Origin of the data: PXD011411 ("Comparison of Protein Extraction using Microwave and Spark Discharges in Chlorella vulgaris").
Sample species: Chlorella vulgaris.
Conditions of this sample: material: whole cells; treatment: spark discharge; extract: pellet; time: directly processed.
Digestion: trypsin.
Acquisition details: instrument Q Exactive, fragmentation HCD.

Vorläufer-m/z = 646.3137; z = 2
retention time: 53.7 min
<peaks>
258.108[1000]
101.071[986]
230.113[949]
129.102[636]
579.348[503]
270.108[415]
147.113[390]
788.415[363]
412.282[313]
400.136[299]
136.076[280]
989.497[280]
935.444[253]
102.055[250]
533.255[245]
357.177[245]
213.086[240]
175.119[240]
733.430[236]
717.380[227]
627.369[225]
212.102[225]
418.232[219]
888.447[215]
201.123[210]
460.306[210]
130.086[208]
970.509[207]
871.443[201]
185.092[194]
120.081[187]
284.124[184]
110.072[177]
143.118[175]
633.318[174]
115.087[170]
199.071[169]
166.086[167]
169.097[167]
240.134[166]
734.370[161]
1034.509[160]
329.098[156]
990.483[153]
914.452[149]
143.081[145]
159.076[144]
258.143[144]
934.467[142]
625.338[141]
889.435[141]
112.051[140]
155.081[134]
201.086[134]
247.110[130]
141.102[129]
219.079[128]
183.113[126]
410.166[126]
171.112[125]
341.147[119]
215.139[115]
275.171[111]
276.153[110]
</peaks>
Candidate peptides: {"(cam)-AEVM(ox)AALDAAEK": "65%", "AE(cam)VM(ox)AALDAAEK": "10%"}
The fragments leave the site open.
Measured neutral mass: 1290.613 Da
Peak identities, assuming the first: {"147.113": "y_1", "276.153": "y_2", "418.232": "y_4", "533.255": "y_5", "717.380": "y_7", "788.415": "y_8", "935.444": "y_9", "1034.509": "y_10", "258.108": "b_2", "357.177": "b_3", "129.102": "y_1-H2O", "130.086": "y_1-NH3", "258.143": "y_2-H2O", "101.071": "a_1", "230.113": "a_2", "102.055": "Imm-E"}